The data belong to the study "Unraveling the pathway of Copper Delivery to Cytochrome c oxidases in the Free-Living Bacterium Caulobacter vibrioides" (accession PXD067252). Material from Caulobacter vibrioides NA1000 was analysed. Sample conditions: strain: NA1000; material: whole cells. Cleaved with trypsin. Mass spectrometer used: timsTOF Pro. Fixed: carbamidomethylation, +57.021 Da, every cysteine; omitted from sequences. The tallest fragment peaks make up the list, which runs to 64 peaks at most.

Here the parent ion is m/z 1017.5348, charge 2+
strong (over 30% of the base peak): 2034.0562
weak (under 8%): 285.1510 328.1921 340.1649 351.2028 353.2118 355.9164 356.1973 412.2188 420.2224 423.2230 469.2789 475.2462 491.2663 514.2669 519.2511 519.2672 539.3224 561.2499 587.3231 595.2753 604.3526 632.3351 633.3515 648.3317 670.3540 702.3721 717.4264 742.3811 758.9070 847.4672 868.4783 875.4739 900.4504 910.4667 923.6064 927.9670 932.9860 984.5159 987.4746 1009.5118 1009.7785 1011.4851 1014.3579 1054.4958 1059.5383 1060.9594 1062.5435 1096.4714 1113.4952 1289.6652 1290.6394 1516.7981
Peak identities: b3 = 285.1510, a4 = 328.1921, b4 = 356.1973, y4 = 420.2224, b5 = 519.2511, b6 = 632.3351, y6 = 648.3317, y8 = 847.4672, b17-NH3 2+ = 900.4504, y10 = 1059.5383
Best match: GLNAYILETPDKAIDMAAK, probability 0.90
Precursor error: +2.3 ppm | Explained intensity: 14% | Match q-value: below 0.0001 | Source protein: Glutamyl-tRNA(Gln) amidotransferase subunit A (gatA, B8GZJ5) | Order not fixed by the main ion series: G1-N3, L7-T9, P10-D11, K12-A13, I14-D15, M16-K19